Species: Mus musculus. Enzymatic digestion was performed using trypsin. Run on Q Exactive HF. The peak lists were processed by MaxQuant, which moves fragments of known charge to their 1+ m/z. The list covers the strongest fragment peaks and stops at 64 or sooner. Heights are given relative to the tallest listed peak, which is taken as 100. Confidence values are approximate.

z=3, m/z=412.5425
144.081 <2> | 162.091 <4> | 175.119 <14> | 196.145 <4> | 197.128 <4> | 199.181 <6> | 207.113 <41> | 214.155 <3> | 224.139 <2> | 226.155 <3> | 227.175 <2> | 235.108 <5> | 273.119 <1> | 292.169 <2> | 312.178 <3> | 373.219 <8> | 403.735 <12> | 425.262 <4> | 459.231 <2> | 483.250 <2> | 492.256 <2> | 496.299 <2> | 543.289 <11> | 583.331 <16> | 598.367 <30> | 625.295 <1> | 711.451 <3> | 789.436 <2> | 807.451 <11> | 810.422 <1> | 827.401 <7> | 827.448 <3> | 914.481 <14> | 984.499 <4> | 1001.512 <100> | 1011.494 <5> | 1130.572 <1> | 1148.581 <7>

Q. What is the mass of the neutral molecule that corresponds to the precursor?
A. With 1.00728 as the proton mass, (m/z − 1.00728) × 3 = 1234.606 Da.

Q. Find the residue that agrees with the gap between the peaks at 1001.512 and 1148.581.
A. The gap comes to 147.069. The residue that fits is phenylalanine (F), residue mass 147.068.

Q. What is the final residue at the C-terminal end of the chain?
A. Arginine, R.

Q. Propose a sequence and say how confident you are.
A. SFSSQRPGVDR - 0.99

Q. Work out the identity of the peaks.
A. 175.119 [y(1)], 543.289 [y(5)], 827.448 [y(7)], 914.481 [y(8)], 1001.512 [y(9)], 1148.581 [y(10)], 235.108 [b(2)], 273.119 [y(2)-NH3], 810.422 [y(7)-NH3], 492.256 [y(9)-H2O²⁺], 1130.572 [y(10)-H2O], 207.113 [a(2)], 459.231 [internal SSQR]

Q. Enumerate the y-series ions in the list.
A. y1, y5, y7, y8, y9 and y10.